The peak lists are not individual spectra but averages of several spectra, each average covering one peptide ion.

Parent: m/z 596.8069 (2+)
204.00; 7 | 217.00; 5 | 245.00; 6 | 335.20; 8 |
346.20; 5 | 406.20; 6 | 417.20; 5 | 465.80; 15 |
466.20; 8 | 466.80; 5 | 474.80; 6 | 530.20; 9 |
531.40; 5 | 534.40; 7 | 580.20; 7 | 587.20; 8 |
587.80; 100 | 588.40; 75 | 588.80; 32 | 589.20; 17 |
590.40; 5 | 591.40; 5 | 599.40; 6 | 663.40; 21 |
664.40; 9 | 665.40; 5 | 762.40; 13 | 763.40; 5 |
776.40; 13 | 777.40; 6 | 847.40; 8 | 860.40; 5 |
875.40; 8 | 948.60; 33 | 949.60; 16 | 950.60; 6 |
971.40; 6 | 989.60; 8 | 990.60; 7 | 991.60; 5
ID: IMTAIEQAMGK
Reliability: 0.99
Mods: none
Chemical formula: C50H89N13O16S2
Explained intensity: 56%
Cleavages seen: 8 of 10
Organism: Danio rerio
Stretches of unproven order: I1-M2, G10-K11
Interpreted peaks:
- 587.80: p-H2O++
- 948.60: y9
- 663.40: y6
- 949.60: y9 isotope
- 465.80: y9-H2O++
- 776.40: y7
- 530.20: b5
- 664.40: y6 isotope
- 847.40: y8
- 989.60: b9
- 335.20: y3
- 204.00: y2
- 534.40: y5
- 777.40: y7 isotope
- 406.20: y4
- 971.40: b9-H2O
- 245.00: b2
- 474.80: y9++
- 346.20: b3
- 417.20: b4

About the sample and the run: The origin of the sample is Danio rerio. Dissociation method: CID. Low-resolution MS/MS; allow 0.5 m/z on fragment masses.